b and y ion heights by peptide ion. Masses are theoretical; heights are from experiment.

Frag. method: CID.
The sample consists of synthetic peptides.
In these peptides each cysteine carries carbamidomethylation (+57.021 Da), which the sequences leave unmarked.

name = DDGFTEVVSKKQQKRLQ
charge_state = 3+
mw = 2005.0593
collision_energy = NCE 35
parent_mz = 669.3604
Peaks
> 231.06 5 "b2"
> 260.16 1 "y2"
> 272.68 1 "y4(2+)"
> 288.08 9 "b3"
> 336.71 1 "y5(2+)"
> 400.74 1 "y6(2+)"
> 416.26 2 "y3"
> 435.15 3 "b4"
> 464.79 6 "y7(2+)"
> 528.84 5 "y8(2+)"
> 536.20 2 "b5"
> 544.36 3 "y4"
> 572.35 19 "y9(2+)"
> 621.89 28 "y10(2+)"
> 665.24 1 "b6"
> 672.42 2 "y5"
> 731.86 1 "b13(2+)"
> 735.94 21 "y12(2+)"
> 764.31 3 "b7"
> 786.47 100 "y13(2+)"
> 795.91 2 "b14(2+)"
> 800.47 5 "y6"
> 860.00 12 "y14(2+)"
> 863.38 1 "b8"
> 873.96 3 "b15(2+)"
> 888.51 30 "y15(2+)"
> 928.57 3 "y7"
> 930.50 6 "b16(2+)"
> 1056.66 1 "y8"
> 1078.51 1 "b10"
> 1143.70 1 "y9"
> 1206.60 1 "b11"
> 1334.66 1 "b12"

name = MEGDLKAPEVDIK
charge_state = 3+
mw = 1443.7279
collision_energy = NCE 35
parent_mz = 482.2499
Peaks
> 147.11 1 "y1"
> 188.12 2 "y3(2+)"
> 237.65 1 "y4(2+)"
> 260.20 21 "y2"
> 261.09 16 "b2"
> 302.17 1 "y5(2+)"
> 318.11 1 "b3"
> 337.66 1 "b6(2+)"
> 350.70 6 "y6(2+)"
> 373.18 2 "b7(2+)"
> 375.22 1 "y3"
> 386.22 5 "y7(2+)"
> 421.71 1 "b8(2+)"
> 433.14 12 "b4"
> 450.26 4 "y8(2+)"
> 474.29 1 "y4"
> 486.23 1 "b9(2+)"
> 506.81 34 "y9(2+)"
> 535.76 1 "b10(2+)"
> 546.22 1 "b5"
> 564.32 1 "y10(2+)"
> 592.83 100 "y11(2+)"
> 593.28 100 "b11(2+)"
> 603.33 1 "y5"
> 649.82 1 "b12(2+)"
> 657.35 48 "y12(2+)"
> 674.32 3 "b6"
> 700.39 5 "y6"
> 745.35 4 "b7"
> 771.42 2 "y7"
> 842.41 1 "b8"
> 899.52 1 "y8"
> 971.45 1 "b9"
> 1070.52 1 "b10"
> 1185.55 1 "b11"

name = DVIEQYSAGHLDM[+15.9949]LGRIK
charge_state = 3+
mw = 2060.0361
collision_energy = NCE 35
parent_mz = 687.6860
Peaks
> 215.10 6 "b2"
> 237.16 1 "y4(2+)"
> 260.20 1 "y2"
> 328.19 5 "b3"
> 367.22 1 "y6(2+)"
> 416.30 1 "y3"
> 424.74 1 "y7(2+)"
> 457.23 3 "b4"
> 473.32 1 "y4"
> 481.28 1 "y8(2+)"
> 549.81 2 "y9(2+)"
> 578.32 7 "y10(2+)"
> 585.29 2 "b5"
> 586.40 2 "y5"
> 607.30 1 "b11(2+)"
> 657.35 21 "y12(2+)"
> 664.81 2 "b12(2+)"
> 733.44 2 "y6"
> 738.89 42 "y13(2+)"
> 748.35 3 "b6"
> 794.87 16 "b14(2+)"
> 802.91 46 "y14(2+)"
> 823.38 1 "b15(2+)"
> 835.38 5 "b7"
> 848.47 1 "y7"
> 867.44 100 "y15(2+)"
> 901.43 1 "b16(2+)"
> 906.42 3 "b8"
> 923.98 84 "y16(2+)"
> 957.97 2 "b17(2+)"
> 961.55 1 "y8"
> 963.44 1 "b9"
> 973.51 1 "y17(2+)"
> 1098.61 1 "y9"
> 1100.50 1 "b10"
> 1155.63 1 "y10"
> 1213.58 1 "b11"
> 1226.67 1 "y11"
> 1328.61 1 "b12"
> 1475.65 1 "b13"
> 1476.76 1 "y13"